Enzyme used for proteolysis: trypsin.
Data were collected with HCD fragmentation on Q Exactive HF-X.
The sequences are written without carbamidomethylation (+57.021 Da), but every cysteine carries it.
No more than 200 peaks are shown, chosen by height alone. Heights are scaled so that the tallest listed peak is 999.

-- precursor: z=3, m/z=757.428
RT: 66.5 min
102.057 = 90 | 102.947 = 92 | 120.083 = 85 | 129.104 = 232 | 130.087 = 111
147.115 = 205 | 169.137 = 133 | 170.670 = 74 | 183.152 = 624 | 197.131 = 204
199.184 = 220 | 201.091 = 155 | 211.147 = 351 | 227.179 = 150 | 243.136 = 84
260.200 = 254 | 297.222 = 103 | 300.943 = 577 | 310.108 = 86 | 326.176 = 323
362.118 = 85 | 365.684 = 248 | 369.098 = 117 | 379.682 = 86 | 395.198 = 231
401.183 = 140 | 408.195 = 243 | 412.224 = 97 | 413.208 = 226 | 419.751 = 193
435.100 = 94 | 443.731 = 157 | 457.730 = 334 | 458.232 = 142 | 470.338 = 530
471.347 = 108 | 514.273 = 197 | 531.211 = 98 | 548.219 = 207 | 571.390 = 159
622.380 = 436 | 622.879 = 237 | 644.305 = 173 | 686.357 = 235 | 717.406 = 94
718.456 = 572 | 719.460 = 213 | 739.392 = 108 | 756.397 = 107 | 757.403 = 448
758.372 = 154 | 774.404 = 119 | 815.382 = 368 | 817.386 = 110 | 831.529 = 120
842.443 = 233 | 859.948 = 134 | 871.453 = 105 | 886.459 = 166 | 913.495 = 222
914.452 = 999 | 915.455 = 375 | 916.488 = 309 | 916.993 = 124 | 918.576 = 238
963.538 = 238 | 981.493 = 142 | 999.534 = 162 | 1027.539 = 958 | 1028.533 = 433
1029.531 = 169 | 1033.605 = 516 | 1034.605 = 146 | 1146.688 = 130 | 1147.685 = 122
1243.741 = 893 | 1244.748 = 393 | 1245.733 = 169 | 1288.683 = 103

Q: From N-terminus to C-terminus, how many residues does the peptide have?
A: 20 residues in total.

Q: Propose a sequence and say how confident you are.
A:
- REDM[Oxidation]PIGVLPIDSIFTPILK (prob. 90%)

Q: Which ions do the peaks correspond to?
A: immonium E at 102.06; immonium F at 120.08; y1-H2O at 129.10; y1-NH3 at 130.09; y1 at 147.12; internal PI-CO at 183.15; internal IL-CO at 199.18; internal PI at 211.15; internal IL at 227.18; y2 at 260.20; internal PID at 326.18; b6(2+) at 379.68; b3 at 401.18; b7(2+) at 408.20; internal PIDS at 413.21; b8(2+) at 457.73; b8(2+) 13C at 458.23; y4 at 470.34; b9(2+) at 514.27; b4 at 548.22; y5 at 571.39; y11(2+) at 622.38; y11(2+) 13C at 622.88; y6 at 718.46; y6 13C at 719.46; b7 at 815.38; a8 at 886.46; b8 at 914.45; b8 13C at 915.46; y8 at 918.58; b9-CH4SO at 963.54; a9 at 999.53; b9 at 1027.54; b9 13C at 1028.53; b9 13C2 at 1029.53; y9 at 1033.61; y9 13C at 1034.61; y10 at 1146.69; y10 13C at 1147.69; y11 at 1243.74; y11 13C at 1244.75

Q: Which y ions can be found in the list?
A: y1, y2, y4, y5, y6, y8, y9, y10 and y11.